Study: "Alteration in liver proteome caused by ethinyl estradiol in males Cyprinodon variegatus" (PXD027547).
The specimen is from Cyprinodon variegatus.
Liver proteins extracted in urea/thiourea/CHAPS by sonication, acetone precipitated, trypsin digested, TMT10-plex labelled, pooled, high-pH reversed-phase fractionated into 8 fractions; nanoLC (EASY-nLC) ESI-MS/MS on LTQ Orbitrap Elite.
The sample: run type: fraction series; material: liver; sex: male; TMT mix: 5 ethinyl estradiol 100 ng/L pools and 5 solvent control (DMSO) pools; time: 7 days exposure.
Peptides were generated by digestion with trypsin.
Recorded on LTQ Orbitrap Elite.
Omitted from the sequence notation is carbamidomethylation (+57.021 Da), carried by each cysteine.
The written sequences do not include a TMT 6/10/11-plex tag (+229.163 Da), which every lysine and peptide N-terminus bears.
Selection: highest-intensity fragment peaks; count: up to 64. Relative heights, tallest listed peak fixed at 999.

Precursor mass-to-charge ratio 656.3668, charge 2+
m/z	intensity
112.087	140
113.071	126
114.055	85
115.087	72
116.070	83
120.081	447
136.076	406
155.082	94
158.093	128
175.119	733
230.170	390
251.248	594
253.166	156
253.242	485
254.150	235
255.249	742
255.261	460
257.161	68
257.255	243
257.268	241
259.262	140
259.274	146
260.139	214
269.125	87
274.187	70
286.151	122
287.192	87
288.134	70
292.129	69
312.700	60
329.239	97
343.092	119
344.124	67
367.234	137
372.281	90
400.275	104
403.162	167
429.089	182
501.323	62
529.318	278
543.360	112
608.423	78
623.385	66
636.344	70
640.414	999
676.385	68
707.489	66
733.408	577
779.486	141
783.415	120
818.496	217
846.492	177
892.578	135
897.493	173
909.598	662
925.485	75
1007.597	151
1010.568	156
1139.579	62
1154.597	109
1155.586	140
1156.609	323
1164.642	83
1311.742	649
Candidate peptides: {"GLEFGLYQR": 0.99}
Modifications: only the fixed ones
Formula: C58[13C]4H95N14[15N]O16
Calculated mass: 1310.7186 Da
Precursor error: +0.4 ppm
Share of listed intensity explained: 31%
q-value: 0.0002
Annotated peaks:
112.087	140	immonium R-NH3
113.071	126	none
114.055	85	none
115.087	72	none
116.070	83	none
120.081	447	immonium F
136.076	406	immonium Y
155.082	94	none
158.093	128	y1-NH3
175.119	733	y1
230.170	390	whole tag
251.248	594	none
253.166	156	none
253.242	485	none
254.150	235	none
255.249	742	none
255.261	460	none
257.161	68	none
257.255	243	none
257.268	241	none
259.262	140	none
259.274	146	none
260.139	214	none
269.125	87	none
274.187	70	none
286.151	122	y2-NH3
287.192	87	b1
288.134	70	none
292.129	69	none
312.700	60	none
329.239	97	none
343.092	119	none
344.124	67	none
367.234	137	none
372.281	90	a2
400.275	104	b2
403.162	167	none
429.089	182	none
501.323	62	a3
529.318	278	b3
543.360	112	none
608.423	78	none
623.385	66	none
636.344	70	y5
640.414	999	none
676.385	68	b4
707.489	66	none
733.408	577	b5
779.486	141	none
783.415	120	y6
818.496	217	a6
846.492	177	b6
892.578	135	none
897.493	173	none
909.598	662	none
925.485	75	none
1007.597	151	none
1010.568	156	none
1139.579	62	none
1154.597	109	none
1155.586	140	none
1156.609	323	none
1164.642	83	none
1311.742	649	none